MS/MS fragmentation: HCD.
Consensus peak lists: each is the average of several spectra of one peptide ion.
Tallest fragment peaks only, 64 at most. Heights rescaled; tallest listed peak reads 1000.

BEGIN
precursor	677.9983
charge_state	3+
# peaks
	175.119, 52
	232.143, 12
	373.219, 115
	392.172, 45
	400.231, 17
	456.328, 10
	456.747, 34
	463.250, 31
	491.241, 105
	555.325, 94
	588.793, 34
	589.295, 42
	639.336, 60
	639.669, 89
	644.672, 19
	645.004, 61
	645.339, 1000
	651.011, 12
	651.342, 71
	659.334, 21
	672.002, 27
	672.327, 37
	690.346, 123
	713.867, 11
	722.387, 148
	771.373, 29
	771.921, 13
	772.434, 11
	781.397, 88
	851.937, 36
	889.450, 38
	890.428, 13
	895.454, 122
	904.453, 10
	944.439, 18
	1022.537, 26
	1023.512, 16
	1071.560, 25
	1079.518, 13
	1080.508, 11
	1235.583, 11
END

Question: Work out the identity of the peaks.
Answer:
  175.119 y1
  373.219 y3
  771.373 y14++
  232.143 b1
  392.172 b2
  491.241 b3
  659.334 b5
  456.747 b7++
  690.346 b12++
  555.325 y5-H3PO4
  1022.537 y10-H3PO4
  722.387 y14-H3PO4++
  771.921 y15-H3PO4++
  851.937 y16-H3PO4++
  895.454 b7-NH3
  781.397 b14-H3PO4++
  463.250 a3
  645.339 precursor-H3PO4+++
  672.002 precursor-H2O+++
  672.327 precursor-NH3+++
  772.434 y15-H3PO4++ iso1

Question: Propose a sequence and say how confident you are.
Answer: [iTRAQ4plex]-SC[Carbamidomethyl]VPAPRPSAPDLS[Phospho]PTR
Match probability: 99%